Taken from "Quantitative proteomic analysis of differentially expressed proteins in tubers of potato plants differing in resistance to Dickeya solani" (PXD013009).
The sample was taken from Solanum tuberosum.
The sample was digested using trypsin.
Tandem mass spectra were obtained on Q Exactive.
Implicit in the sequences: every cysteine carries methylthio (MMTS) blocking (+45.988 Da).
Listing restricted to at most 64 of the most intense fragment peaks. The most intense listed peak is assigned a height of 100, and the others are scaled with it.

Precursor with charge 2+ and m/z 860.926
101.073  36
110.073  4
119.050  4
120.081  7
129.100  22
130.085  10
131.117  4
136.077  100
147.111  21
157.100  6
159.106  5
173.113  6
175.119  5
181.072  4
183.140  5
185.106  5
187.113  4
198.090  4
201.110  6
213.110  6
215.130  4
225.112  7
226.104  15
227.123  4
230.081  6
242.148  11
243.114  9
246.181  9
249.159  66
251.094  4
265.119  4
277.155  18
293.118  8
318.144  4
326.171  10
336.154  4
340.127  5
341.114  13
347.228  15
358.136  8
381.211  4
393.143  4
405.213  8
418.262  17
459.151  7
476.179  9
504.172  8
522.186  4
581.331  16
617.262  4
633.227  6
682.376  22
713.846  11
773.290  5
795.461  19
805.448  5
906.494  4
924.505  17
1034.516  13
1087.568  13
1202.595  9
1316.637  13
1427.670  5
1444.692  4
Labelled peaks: {"147.111": "y1 +K", "246.181": "y2 +V", "347.228": "y3 +T", "418.262": "y4 +A", "581.331": "y5 +Y", "682.376": "y6 +T", "795.461": "y7 +L", "924.505": "y8 +E", "1087.568": "y9 +Y", "1202.595": "y10 +D", "1316.637": "y11 +N", "1444.692": "y12 +Q", "277.155": "b2 +YL", "405.213": "b3 +Q", "130.085": "y1-NH3", "906.494": "y8-H2O", "1427.670": "y12-NH3", "713.846": "y12-H2O^2+", "617.262": "b5-NH3", "249.159": "a2", "242.148": "LQ internal", "265.119": "TY internal", "318.144": "TYA-H2O internal", "336.154": "TYA internal", "358.136": "QND internal", "393.143": "NDY internal", "522.186": "NDYE internal", "136.077": "Imm-Y"}
Plausible peptides:
#1 YLQNDYELTYATVK, 95%
Molecular formula: C79H117N17O26
Calculated mass: 1719.8356 Da
Bond coverage: 12 of 13